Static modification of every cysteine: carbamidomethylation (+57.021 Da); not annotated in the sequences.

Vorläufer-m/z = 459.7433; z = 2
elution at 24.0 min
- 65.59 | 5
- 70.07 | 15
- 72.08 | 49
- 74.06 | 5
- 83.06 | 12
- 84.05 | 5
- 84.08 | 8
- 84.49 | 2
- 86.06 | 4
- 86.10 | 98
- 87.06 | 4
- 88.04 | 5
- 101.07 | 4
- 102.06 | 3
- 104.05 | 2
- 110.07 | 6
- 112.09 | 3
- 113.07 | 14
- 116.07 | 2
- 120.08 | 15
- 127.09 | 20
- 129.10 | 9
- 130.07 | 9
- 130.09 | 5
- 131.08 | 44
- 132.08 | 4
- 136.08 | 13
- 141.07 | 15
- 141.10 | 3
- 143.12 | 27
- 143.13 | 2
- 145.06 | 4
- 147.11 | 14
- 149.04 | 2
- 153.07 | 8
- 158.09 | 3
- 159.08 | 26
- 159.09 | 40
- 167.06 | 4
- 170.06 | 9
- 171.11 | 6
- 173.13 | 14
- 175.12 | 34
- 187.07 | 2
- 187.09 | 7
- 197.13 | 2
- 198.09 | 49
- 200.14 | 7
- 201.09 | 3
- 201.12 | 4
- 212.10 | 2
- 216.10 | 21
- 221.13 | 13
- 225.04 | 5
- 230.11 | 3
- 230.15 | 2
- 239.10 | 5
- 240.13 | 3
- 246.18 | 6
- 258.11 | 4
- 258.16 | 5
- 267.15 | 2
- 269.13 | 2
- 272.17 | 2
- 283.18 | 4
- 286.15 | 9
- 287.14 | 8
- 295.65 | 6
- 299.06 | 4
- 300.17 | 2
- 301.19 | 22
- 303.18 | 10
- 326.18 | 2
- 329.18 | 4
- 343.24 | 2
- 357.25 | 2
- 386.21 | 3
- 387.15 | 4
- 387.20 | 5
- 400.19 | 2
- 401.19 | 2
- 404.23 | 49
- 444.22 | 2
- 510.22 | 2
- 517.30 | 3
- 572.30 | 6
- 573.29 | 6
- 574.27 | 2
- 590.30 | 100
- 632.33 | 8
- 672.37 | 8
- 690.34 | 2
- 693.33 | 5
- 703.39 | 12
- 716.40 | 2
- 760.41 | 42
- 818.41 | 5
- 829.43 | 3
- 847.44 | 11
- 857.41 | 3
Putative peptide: ASGLWTQR (prob. 99%)
Chemical formula: C40H63N13O12; Monoisotopic mass: 917.4719 Da; Precursor error: +0.1 ppm; Matched intensity: 62%; Cleavages seen: 7 of 7; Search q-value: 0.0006; Residues the ladder does not order: none
Fragment annotation:
175.12 → y(1)
303.18 → y(2)
404.23 → y(3)
590.30 → y(4)
295.65 → y(4) 2+
703.39 → y(5)
760.41 → y(6)
847.44 → y(7)
159.08 → b(2)
216.10 → b(3)
329.18 → b(4)
158.09 → y(1)-NH3
286.15 → y(2)-NH3
387.20 → y(3)-NH3
572.30 → y(4)-H2O
287.14 → y(4)-NH3 2+
829.43 → y(7)-H2O
141.07 → b(2)-H2O
198.09 → b(3)-H2O
131.08 → a(2)
301.19 → a(4)
143.12 → GL-CO internal
145.06 → SG internal
171.11 → GL internal
212.10 → TQ-H2O internal
230.11 → TQ internal
444.22 → SGLW internal
74.06 → immonium T
84.05 → immonium Q-NH3
86.10 → immonium L/I
101.07 → immonium Q
112.09 → immonium R-NH3
159.09 → immonium W

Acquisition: Enzymatic digestion was performed using trypsin. For these spectra the fragmentation method was HCD.